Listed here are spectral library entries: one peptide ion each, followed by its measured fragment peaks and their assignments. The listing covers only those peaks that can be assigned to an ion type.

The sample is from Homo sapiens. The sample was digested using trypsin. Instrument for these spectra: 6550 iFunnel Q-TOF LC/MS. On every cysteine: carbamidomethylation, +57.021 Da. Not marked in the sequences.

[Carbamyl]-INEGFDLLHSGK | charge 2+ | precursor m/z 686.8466
129.1010 999 = a1
204.1305 300 = y2
271.1381 675 = b2
608.7971 177 = y11^2+
654.3901 139 = y6
678.3293 622 = precursor-NH3^2+
719.3023 180 = b6
898.4633 143 = y8-H2O
916.4846 217 = y8
973.5088 459 = y9
1084.5355 133 = y10-H2O
1216.5924 242 = y11
Certainty: high, 85%